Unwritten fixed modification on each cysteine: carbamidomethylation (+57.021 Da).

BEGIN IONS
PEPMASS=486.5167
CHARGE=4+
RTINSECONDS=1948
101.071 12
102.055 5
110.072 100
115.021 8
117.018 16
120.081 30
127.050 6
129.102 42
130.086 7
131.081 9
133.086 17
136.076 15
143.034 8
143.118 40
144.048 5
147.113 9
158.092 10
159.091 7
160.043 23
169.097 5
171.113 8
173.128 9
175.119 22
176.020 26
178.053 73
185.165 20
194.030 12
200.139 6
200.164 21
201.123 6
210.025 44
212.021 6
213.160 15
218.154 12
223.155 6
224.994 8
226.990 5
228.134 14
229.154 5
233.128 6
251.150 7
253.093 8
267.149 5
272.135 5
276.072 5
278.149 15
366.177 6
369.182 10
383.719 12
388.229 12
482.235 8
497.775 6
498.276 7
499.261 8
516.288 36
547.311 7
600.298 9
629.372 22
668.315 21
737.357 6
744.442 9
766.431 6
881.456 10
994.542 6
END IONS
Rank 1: KGLDADHLVIDHIQVNR [0.99]
Modifications: none | Precursor mass error: -0.4 ppm | Share of listed intensity explained: 34% | Backbone bonds with an ion: 10 of 16 | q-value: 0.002 | Termini: one end was not made by the enzyme | Order taken from the database: K1-D6, V15-N16
Matched peaks:
  110.072 imm(H)
  516.288 y4
  175.119 y1
  629.372 y5
  383.719 y6 2+
  101.071 imm(Q)
  388.229 y3
  881.456 y7
  158.092 y1-NH3
  369.182 b7 2+
  600.298 b6
  499.261 y4-NH3
  547.311 y9 2+
  498.276 y4-H2O
  994.542 y8
  497.775 y8 2+
  737.357 b7
  766.431 y6
  366.177 int(DHL)
  169.097 b2-NH3
  272.135 y2-NH3

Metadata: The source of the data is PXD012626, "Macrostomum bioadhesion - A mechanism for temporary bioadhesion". The sample analysed here came from Macrostomum lignano. Experimental condition: strain: DV1; material: adhesive footprints. The enzyme used for digestion was trypsin. The spectra come from Q Exactive, and fragmentation was by HCD.